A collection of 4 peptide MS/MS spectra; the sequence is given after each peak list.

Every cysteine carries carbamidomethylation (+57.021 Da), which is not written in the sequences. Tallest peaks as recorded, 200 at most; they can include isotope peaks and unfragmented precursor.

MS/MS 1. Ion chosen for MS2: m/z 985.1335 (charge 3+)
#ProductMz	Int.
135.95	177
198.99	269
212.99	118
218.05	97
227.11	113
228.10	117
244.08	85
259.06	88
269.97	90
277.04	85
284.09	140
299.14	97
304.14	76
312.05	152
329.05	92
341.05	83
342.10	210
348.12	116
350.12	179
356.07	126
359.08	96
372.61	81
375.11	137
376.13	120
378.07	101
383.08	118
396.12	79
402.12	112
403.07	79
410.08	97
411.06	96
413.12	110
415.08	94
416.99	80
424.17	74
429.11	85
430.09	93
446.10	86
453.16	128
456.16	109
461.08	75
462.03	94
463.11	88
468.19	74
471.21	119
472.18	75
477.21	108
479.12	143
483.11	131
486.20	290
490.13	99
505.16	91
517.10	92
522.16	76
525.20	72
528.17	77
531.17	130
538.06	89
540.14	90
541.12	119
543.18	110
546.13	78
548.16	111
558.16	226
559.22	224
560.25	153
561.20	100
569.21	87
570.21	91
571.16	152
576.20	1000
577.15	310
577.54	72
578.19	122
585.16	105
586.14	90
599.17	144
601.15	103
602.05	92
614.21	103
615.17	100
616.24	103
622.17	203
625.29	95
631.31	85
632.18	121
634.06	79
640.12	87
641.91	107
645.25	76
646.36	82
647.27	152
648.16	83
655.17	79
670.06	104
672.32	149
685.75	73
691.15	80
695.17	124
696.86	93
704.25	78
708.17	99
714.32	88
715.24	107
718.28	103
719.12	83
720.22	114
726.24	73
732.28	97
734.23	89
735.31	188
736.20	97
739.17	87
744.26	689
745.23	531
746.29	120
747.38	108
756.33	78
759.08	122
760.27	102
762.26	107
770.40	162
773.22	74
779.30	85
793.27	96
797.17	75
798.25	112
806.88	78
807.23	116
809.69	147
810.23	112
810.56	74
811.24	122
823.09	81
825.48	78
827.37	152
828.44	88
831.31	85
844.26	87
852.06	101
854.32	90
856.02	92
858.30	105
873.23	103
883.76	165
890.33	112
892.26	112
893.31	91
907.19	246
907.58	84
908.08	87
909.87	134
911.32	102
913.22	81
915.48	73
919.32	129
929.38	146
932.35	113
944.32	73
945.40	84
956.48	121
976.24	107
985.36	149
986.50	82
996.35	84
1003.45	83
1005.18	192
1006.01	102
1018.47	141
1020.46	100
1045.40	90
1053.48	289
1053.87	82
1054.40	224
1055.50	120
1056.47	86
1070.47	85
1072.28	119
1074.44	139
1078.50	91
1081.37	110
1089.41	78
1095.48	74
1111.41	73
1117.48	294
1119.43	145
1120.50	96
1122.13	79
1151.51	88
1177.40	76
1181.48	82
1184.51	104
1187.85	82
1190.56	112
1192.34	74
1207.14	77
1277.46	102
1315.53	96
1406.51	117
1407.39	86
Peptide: LLDYAFSQGINFIDTAEM[Oxidation]YPAPTCAK as its M+1 isotope
Match confidence: 90%
Annotation:
135.95	imm(Y)
218.05	y2
227.11	b2
342.10	b3
378.07	y3
461.08	y4-H2O
479.12	y4
505.16	b4
558.16	y5-H2O or b5-H2O
576.20	y5 or b5
647.27	y6
648.16	y6 13C
726.24	y7-H2O
744.26	y7
810.23	b7
890.33	y8-NH3
1054.40	y9
1055.50	y9 13C

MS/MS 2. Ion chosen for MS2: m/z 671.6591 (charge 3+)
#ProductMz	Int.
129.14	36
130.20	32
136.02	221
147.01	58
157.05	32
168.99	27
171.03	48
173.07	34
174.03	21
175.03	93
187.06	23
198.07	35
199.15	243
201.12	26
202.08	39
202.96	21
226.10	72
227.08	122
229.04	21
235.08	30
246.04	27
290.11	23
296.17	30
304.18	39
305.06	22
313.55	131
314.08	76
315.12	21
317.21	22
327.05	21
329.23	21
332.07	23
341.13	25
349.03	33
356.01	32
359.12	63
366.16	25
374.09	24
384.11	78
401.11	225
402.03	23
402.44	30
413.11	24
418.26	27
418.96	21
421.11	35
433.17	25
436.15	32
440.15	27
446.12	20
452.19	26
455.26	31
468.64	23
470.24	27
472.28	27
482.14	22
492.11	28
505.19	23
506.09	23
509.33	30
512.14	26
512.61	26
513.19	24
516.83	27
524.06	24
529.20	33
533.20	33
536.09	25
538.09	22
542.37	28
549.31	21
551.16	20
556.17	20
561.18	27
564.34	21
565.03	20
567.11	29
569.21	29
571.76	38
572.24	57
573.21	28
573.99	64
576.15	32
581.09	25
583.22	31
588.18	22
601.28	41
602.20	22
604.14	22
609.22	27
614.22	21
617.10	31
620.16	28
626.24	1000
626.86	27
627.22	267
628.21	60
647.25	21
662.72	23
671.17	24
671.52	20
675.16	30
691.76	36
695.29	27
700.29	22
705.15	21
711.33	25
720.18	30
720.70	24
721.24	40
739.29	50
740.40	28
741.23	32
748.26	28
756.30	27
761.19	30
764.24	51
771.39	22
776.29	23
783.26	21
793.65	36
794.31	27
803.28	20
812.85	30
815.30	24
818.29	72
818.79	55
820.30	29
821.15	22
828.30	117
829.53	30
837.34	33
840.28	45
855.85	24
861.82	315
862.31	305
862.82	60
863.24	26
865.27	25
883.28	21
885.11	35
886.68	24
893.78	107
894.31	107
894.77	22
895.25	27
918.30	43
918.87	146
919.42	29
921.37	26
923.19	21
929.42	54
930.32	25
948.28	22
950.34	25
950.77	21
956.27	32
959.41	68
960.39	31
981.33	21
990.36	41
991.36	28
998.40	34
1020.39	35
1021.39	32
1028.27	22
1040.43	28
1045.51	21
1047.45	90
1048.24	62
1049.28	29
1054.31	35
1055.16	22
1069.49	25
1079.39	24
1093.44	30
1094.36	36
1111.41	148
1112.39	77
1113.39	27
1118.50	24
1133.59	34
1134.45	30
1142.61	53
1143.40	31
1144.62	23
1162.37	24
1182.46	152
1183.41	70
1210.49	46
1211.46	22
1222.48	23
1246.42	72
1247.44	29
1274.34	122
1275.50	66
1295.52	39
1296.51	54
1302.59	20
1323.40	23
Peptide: ILSLM[Oxidation]DEVDGYIPQPER + a sodium ion in place of a proton (+21.982 Da) (site open)
Match confidence: 90%
Annotation:
136.02	imm(Y)
175.03	y1
199.15	a2
227.08	b2
313.55	y5++
314.08	b3
401.11	y3
402.03	y3 13C
529.20	y4
626.24	y5
739.29	y6
740.40	y6 13C
840.28	b7
894.31	y15++
959.41	y8
960.39	y8 13C
1111.41	b10
1112.39	b10 13C
1274.34	b11
1275.50	b11 13C
1302.59	y11

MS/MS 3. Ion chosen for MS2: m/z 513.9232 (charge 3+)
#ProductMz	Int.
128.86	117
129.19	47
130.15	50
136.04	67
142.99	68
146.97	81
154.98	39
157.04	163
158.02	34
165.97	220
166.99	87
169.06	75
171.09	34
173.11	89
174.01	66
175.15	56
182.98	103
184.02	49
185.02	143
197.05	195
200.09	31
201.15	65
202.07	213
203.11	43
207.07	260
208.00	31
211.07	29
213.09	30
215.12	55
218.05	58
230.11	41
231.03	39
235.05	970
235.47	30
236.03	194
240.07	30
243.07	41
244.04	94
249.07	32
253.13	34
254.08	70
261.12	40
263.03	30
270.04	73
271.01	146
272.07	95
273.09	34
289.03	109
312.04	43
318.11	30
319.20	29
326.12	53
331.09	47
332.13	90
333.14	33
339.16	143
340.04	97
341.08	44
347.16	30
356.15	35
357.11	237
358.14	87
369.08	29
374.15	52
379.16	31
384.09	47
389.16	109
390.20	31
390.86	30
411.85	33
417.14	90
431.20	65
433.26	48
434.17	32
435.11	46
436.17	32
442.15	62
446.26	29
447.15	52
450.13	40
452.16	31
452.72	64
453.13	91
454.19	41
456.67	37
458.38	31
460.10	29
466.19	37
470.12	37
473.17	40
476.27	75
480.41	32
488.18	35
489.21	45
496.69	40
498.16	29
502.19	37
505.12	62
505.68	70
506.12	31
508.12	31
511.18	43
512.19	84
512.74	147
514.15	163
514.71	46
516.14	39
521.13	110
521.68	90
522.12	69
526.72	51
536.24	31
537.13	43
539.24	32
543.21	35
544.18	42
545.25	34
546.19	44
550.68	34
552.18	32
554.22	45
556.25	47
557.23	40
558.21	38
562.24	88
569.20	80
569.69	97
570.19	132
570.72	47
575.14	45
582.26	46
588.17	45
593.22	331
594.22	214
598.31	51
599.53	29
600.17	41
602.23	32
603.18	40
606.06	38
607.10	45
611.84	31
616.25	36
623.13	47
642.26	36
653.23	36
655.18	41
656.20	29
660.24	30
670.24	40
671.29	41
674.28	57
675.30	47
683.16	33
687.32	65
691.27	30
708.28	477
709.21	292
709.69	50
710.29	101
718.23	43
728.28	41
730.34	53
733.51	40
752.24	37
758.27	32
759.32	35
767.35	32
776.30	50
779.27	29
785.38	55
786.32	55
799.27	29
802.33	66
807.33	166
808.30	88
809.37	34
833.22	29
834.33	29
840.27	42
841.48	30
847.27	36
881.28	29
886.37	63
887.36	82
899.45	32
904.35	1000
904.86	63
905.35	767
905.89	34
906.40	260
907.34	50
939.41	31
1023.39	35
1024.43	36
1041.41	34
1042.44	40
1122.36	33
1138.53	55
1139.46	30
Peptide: SNSIPHPVN[Deamidated]GFGGGAK
Match confidence: 95%
Annotation:
146.97	y1
185.02	b2-NH3
202.07	b2
218.05	y2
271.01	b3-H2O
289.03	b3
332.13	y4
389.16	y5
390.20	y5 13C
417.14	b8++
453.13	y10++
521.13	y11++
536.24	y6
570.19	y12++
593.22	y7
708.28	y8
807.33	y9
808.30	y9 13C
887.36	y10-NH3
904.35	y10
1041.41	y11
1138.53	y12
1139.46	y12 13C

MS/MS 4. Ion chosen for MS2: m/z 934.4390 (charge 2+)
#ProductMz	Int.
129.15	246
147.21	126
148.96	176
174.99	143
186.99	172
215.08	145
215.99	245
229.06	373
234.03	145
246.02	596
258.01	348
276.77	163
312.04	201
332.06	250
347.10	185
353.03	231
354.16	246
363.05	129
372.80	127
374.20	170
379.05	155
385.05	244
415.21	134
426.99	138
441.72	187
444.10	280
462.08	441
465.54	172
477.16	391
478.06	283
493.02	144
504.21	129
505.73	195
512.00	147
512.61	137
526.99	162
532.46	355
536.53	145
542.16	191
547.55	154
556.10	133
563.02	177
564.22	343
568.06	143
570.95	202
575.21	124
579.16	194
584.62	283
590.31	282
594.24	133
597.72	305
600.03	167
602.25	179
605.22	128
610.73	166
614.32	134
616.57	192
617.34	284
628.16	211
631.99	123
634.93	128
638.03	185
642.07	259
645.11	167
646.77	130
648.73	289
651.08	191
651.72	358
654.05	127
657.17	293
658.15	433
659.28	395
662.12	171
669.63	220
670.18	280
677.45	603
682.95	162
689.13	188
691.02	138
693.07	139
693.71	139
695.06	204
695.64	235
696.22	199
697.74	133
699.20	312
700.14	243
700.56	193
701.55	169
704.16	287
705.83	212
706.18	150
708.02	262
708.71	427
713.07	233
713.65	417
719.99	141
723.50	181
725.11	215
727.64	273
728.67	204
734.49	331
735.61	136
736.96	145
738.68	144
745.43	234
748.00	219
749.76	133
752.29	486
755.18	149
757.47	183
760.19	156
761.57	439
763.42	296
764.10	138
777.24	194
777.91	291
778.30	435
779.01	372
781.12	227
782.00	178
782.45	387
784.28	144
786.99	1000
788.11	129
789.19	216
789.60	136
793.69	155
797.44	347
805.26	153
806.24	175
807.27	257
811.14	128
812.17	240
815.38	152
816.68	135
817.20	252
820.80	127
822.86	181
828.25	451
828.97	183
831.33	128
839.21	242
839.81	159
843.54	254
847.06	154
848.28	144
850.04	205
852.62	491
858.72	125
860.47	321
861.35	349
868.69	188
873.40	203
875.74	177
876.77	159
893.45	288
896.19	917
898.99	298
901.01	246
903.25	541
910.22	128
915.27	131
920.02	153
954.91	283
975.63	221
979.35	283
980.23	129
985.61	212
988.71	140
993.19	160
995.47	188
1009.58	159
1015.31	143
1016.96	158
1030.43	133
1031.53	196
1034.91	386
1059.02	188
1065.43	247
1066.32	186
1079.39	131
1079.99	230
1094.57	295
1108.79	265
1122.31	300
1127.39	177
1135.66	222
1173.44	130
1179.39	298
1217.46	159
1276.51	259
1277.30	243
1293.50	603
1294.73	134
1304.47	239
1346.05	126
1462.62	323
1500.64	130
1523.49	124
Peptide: MNTDINNSSLTSINSEK
Match confidence: 99%
Annotation:
229.06	b2-NH3
246.02	b2
347.10	b3
363.05	y3
444.10	b4-H2O
462.08	b4
477.16	y4
575.21	b5
590.31	y5 or y11++
677.45	y6
689.13	b6
761.57	y14++
778.30	y7
1065.43	y10
1066.32	y10 13C
1173.44	b11-H2O
1293.50	y12

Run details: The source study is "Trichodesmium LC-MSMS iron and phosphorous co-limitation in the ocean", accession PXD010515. Species of origin: Trichodesmium erythraeum IMS101. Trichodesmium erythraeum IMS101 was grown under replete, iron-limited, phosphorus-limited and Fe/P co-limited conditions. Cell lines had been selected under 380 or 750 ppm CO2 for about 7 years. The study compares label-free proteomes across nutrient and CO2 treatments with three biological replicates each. Sample conditions: strain: IMS101. Digestion of the proteins employed trypsin. Run on Orbitrap Fusion. Fragment m/z values are accurate only to about 0.5.